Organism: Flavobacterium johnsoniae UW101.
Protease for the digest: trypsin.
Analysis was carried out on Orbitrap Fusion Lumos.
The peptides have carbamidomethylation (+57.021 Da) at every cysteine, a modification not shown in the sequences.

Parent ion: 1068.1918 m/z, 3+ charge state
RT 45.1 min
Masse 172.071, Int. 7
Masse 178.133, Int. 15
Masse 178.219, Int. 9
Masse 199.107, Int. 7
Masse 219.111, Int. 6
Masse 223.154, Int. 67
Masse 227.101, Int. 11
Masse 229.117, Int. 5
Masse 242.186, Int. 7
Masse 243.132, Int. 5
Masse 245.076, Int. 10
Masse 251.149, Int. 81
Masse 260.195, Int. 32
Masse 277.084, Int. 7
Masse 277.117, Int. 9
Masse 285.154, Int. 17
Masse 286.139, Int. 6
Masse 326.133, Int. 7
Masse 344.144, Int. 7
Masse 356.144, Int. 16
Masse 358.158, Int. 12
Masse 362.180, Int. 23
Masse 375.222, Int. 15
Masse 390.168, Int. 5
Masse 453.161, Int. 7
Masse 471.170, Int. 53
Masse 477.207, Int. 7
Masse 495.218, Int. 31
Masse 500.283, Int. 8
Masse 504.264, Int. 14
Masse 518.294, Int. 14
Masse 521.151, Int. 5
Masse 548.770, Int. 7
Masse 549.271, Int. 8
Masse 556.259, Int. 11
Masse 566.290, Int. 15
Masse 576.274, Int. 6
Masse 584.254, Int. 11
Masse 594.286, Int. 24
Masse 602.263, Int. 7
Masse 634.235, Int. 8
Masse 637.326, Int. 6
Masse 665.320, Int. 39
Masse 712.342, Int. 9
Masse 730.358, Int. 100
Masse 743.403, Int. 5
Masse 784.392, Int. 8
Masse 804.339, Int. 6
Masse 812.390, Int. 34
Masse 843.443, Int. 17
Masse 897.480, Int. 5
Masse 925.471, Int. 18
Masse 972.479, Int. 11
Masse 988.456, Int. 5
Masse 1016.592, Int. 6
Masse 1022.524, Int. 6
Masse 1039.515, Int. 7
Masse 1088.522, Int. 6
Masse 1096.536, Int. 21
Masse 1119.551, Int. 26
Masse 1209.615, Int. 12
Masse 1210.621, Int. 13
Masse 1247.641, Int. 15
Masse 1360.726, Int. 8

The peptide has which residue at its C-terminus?
K (lysine).

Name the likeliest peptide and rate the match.
HLEDVAFLNGILDEM(+15.99)EIKFEIPEEDLK [99%]

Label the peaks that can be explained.
172.071  int NG
199.107  int PE-CO
219.111  int AF
223.154  a2
227.101  int PE
229.117  int LD
242.186  y2-H2O
243.132  int LE
245.076  int ED
251.149  b2
260.195  y2
277.084  int EM(+15.99)
277.117  int FE
285.154  int LNG
286.139  int DVA
326.133  int EDV-H2O
344.144  int EDV
356.144  int PEE
358.158  int LED
362.180  b3-H2O
375.222  y3
390.168  int M(+15.99)EI
471.170  int PEED
477.207  b4-H2O
495.218  b4
504.264  y4
518.294  int EIKF
521.151  int DEM(+15.99)E
548.770  b10^2+
549.271  b10^2+ M+1
566.290  a5
576.274  b5-H2O
584.254  int PEEDL
594.286  b5
637.326  a6
665.320  b6
712.342  y6-H2O
730.358  y6
784.392  a7
812.390  b7
843.443  y7
897.480  a8
925.471  b8
972.479  y8
1039.515  b9
1096.536  b10
1119.551  y9
1209.615  b11
1210.621  b11 M+1
1247.641  y10
1360.726  y11

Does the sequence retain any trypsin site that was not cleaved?
Missed sites: 1, after K18.